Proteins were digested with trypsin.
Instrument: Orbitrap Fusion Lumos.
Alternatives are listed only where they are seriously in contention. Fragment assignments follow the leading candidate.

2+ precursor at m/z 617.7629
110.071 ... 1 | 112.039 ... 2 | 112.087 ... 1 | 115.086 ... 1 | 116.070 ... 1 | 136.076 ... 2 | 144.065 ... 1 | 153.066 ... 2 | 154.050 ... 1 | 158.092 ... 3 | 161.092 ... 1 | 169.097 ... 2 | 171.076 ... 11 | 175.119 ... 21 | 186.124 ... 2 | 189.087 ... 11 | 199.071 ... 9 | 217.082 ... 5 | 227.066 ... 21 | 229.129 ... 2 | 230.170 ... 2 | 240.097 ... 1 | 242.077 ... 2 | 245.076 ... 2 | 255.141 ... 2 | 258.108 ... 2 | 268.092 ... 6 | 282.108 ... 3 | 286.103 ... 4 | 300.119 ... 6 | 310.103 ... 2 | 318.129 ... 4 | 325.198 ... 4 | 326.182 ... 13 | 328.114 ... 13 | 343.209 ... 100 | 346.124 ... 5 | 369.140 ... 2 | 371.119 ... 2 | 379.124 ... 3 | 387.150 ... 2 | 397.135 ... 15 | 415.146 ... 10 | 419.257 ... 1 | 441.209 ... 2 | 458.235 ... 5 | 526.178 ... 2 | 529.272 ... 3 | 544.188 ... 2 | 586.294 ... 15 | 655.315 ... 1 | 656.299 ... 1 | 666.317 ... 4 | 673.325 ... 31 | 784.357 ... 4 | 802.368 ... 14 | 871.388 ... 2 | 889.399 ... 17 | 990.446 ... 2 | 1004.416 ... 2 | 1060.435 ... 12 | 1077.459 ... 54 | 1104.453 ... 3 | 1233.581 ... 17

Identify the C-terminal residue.
Arginine (R).

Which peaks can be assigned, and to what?
175.12 y1; 343.21 y3; 458.24 y4; 529.27 y5; 586.29 y6; 673.33 y7; 802.37 y8; 889.40 y9; 990.45 y10; 245.08 b2; 346.12 b3; 158.09 y1-NH3; 229.13 y2-NH3; 325.20 y3-H2O; 326.18 y3-NH3; 441.21 y4-NH3; 655.32 y7-H2O; 656.30 y7-NH3; 784.36 y8-H2O; 871.39 y9-H2O; 227.07 b2-H2O; 328.11 b3-H2O; 415.15 b4-H2O; 544.19 b5-H2O; 217.08 a2; 318.13 a3; 161.09 internal-TS-CO; 169.10 internal-PA; 171.08 internal-TS-H2O; 189.09 internal-TS; 112.09 imm. R-NH3

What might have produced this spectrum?
[Acetyl]-SDTSESGADPAR
Probability correct: 99%
Other contenders: -

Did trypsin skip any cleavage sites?
There are none.